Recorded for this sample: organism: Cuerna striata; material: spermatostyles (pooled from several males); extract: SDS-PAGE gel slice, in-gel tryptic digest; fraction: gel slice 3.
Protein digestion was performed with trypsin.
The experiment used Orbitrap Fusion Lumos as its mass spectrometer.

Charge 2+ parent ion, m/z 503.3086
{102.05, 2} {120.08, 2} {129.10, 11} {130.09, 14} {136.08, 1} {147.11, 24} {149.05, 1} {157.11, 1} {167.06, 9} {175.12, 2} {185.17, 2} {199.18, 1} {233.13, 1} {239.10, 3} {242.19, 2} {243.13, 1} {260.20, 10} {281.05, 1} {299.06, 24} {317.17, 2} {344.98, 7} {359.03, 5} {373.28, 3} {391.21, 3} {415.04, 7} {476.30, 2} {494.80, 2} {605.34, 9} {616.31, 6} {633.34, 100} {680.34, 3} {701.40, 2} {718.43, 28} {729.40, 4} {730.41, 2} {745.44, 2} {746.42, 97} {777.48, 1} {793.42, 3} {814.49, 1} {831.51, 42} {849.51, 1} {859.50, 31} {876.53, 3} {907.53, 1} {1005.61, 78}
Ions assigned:
147.11 → y1
260.20 → y2
373.28 → y3
849.51 → y7
391.21 → b3
633.34 → b5
317.17 → b5++
746.42 → b6
859.50 → b7
129.10 → y1-H2O
130.09 → y1-NH3
242.19 → y2-H2O
616.31 → b5-NH3
729.40 → b6-NH3
605.34 → a5
718.43 → a6
831.51 → a7
494.80 → prec-NH3++
1005.61 → prec
243.13 → int LE
102.05 → E immonium
136.08 → Y immonium
Proposed peptide: RYALELIK (confidence 99%)
Modifications: none
Monoisotopic mass: 1004.6019 Da
Error: +0.8 ppm
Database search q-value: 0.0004